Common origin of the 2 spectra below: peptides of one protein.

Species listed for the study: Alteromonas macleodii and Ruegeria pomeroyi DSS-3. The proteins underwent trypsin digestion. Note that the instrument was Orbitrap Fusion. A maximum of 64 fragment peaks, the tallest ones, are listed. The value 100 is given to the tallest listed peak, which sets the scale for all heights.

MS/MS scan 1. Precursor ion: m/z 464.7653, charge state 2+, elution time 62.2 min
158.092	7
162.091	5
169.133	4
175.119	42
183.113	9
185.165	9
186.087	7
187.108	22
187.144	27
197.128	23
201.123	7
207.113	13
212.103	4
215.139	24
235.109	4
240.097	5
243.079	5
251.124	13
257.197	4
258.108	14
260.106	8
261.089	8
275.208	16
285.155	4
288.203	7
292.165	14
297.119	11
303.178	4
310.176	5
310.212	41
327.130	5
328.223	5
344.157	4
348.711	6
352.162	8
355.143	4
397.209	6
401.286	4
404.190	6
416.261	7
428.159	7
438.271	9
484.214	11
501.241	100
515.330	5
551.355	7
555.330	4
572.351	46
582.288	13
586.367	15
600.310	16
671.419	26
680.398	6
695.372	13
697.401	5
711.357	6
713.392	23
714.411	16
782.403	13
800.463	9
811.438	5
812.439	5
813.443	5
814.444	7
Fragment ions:
y1 +R: 175.12
y2 +L: 288.20
y3 +I: 401.29
y4 +N: 515.33
y5 +G: 572.35
y6 +V: 671.42
y7 +E: 800.46
b3 +GAE: 258.11
y1-NH3: 158.09
y5-NH3: 555.33
b3-H2O: 240.10
GNI internal: 285.16
Ranked matches:
- GAEVGNILR	99%

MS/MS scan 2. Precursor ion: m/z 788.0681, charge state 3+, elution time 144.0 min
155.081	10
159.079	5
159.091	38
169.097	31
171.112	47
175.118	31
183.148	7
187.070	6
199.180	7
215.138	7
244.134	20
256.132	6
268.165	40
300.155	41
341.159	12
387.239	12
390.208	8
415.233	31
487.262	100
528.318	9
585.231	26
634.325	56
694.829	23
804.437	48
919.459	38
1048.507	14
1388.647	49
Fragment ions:
y1 +R: 175.12
y3 +SQ: 390.21
y4 +P: 487.26
y4²⁺: 244.13
y5 +F: 634.33
y7 +GL: 804.44
y8 +D: 919.46
y9 +E: 1048.51
y12 +PGW: 1388.65
y12²⁺: 694.83
b2 +GL: 171.11
b3 +E: 300.16
PG internal: 155.08
PA internal: 169.10
PAV internal: 268.17
PGW internal: 341.16
FPAV internal: 415.23
PAVFL internal: 528.32
PGWED internal: 585.23
immonium W: 159.09
Ranked matches:
- GLEFPAVFLPGWEDGLFPSQR	99%

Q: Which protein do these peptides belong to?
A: DNA 3'-5' helicase (SPO1174, Q5LU84, Ruegeria pomeroyi).

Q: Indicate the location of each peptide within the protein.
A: GAEVGNILR (281-289), GLEFPAVFLPGWEDGLFPSQR (606-626).

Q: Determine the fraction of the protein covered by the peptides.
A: 4% (30 of 798 residues).